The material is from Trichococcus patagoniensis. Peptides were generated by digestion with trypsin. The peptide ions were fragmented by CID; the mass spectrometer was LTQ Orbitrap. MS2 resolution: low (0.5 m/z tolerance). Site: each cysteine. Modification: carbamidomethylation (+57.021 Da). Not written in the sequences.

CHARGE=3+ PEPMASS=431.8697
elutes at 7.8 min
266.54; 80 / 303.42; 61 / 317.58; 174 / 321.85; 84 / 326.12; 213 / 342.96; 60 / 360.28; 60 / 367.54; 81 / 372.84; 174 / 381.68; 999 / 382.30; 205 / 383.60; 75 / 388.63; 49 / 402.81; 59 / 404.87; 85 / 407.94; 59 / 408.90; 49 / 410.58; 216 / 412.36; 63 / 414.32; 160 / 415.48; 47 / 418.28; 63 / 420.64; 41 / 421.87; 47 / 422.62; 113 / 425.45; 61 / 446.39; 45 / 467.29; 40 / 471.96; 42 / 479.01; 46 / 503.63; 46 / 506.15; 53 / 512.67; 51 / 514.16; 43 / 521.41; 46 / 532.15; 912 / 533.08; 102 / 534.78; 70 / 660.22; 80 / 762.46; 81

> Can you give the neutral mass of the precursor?
The expression (m/z − 1.00728) × 3 evaluates to 1292.587 Da.

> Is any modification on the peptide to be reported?
Modified: yes (oxidation on M10).

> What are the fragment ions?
[(321.85, "y2 +M(+15.99)R"), (532.15, "y4 +PL"), (660.22, "y5 +Q"), (317.58, "b6^2"), (381.68, "b7^2 +Q"), (372.84, "b7-H2O^2"), (533.08, "y4 isotope")]

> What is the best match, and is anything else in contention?
AGHHCAQPLM(+15.99)R
ID confidence: 95%

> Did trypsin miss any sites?
Count: 0.

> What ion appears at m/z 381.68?
The ion b7^2 gives the peak at m/z 381.68; it corresponds to the first 7 residues (AGHHCAQ), charge 2+.

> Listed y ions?
y2, y4 and y5.

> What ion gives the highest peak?
For m/z 381.68, the assignment is b7^2: the first 7 residues (AGHHCAQ), charge 2+.